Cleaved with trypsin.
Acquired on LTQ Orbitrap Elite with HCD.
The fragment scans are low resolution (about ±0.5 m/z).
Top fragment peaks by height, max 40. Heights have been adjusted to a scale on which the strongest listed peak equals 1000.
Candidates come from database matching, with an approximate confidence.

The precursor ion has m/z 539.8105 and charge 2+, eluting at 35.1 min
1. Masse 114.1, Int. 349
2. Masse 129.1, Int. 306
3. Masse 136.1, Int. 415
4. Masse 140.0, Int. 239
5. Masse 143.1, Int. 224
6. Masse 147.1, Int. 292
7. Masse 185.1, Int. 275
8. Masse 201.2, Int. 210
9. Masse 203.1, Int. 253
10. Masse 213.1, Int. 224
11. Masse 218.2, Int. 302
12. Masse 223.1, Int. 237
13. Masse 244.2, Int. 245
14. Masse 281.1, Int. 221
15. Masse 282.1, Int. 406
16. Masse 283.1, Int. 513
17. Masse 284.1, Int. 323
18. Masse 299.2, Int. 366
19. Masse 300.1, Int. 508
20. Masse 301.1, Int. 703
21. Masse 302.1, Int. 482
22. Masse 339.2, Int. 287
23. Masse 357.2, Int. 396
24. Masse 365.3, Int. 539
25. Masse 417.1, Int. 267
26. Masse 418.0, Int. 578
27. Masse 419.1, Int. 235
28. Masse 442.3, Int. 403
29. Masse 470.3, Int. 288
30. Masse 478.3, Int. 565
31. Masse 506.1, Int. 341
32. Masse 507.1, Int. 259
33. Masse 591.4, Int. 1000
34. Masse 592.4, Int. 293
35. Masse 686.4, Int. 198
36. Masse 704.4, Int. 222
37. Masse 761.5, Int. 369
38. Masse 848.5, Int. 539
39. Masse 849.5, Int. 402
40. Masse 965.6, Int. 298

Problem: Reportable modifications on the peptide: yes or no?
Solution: No, none to report.

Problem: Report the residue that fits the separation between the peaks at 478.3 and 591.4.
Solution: The two peaks differ by 113.1; this matches leucine or isoleucine (L/I), residue mass 113.1.

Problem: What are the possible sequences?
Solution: ETSGIIIFAK
Confidence in the match: 99%

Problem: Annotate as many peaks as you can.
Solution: 129.1 (y_1-H2O), 147.1 (y_1), 201.2 (y_2-NH3), 203.1 (a_2), 213.1 (b_2-H2O), 218.2 (y_2), 300.1 (b_3-H2O), 357.2 (b_4-H2O), 365.3 (y_3), 470.3 (b_5-H2O), 478.3 (y_4), 591.4 (y_5), 592.4 (y_5 13C), 686.4 (a_7 or y_6-H2O), 704.4 (y_6), 761.5 (y_7), 848.5 (y_8)

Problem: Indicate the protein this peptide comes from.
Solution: Pseudouridine synthase (Ccel_0593, B8I750, Ruminiclostridium cellulolyticum), residues 136 to 145.

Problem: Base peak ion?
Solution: The ion at m/z 591.4 is y_5, corresponding to the last 5 residues (IIFAK), charge 1+.

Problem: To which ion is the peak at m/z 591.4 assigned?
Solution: Identity of m/z 591.4: y_5 - the last 5 residues (IIFAK), charge 1+.